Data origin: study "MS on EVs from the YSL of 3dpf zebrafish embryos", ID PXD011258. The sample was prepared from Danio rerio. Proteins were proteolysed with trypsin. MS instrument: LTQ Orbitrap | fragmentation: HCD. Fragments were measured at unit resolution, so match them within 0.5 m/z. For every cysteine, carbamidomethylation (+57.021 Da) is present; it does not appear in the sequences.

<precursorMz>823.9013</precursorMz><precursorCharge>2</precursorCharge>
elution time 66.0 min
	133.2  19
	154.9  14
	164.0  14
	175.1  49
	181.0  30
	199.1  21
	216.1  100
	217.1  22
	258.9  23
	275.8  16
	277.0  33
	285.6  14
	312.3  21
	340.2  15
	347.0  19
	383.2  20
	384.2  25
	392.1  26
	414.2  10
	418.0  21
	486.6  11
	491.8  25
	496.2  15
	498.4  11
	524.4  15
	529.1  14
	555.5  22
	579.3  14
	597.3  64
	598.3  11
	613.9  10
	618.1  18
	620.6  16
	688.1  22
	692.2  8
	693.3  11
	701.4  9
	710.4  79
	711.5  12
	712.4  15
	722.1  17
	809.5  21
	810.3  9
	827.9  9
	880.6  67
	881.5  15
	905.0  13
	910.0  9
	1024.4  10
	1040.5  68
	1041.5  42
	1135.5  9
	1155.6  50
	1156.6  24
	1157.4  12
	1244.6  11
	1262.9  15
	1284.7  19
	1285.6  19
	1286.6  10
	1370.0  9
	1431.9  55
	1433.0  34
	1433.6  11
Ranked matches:
  SQFEDCAVLTIAHR - 0.99
PTMs: only the fixed ones
Molecular formula: C70H111N21O23S
Monoisotopic mass: 1645.7882 Da
Precursor error: -0.1 ppm
Matched intensity: 57%
Protein match: ABC-type glutathione-S-conjugate transporter (abcc6a, E7F118)
Taxon: Danio rerio
Measured neutral mass: 1645.788 Da
Annotation: y1 = 175.1, y2 = 312.3, y3 = 383.2, y4 = 496.2, y5 = 597.3, y6 = 710.4, y7 = 809.5, y8 = 880.6, y9 = 1040.5, y10 = 1155.6, y11 = 1284.7, y12 = 1431.9, b2 = 216.1, y6-NH3 = 693.3, b2-NH3 = 199.1, y5-H2O or a5 = 579.3, y5 M+1 = 598.3, y6 M+1 = 711.5, y7 M+1 = 810.3, y8 M+1 = 881.5, y9 M+1 = 1041.5, y10 M+1 = 1156.6, y11 M+1 = 1285.6, y12 M+1 = 1433.0